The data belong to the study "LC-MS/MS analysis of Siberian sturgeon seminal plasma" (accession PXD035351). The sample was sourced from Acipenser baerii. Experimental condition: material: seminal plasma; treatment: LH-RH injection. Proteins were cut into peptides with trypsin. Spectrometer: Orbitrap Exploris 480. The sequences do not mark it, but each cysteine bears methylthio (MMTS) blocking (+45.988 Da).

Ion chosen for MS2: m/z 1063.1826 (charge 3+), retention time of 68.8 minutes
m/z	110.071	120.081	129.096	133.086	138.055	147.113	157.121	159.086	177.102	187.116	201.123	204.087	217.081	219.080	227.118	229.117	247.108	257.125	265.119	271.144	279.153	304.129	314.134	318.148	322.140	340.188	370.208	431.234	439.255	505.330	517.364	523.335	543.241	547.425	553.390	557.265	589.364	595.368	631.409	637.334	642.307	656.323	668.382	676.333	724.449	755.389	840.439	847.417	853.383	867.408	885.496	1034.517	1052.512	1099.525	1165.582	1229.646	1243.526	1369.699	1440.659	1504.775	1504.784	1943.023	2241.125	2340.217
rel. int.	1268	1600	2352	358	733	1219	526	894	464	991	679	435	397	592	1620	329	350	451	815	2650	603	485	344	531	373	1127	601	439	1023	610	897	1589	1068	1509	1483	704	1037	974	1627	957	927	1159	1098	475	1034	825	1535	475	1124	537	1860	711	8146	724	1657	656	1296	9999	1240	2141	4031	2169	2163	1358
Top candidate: YASICQM[Oxidation]N[Deamidated]GIVPIVEPEILPDGDHDLKR selected as M+2 (confidence 80%); YASICQ[Deamidated]M[Oxidation]NGIVPIVEPEILPDGDHDLKR selected as M+2 (confidence 5%)
Precursor neutral mass: 3186.526 Da (M+2 peak)
Fragment annotation for the leading candidate: immonium H at 110.071, b3-H2O at 304.129, b3 at 322.140, internal PEI at 340.188, internal PIVE at 439.255, y5 at 668.382, y7 at 840.439, y9 at 1052.512, b11 at 1243.526, y13 at 1504.775, y17 at 1943.023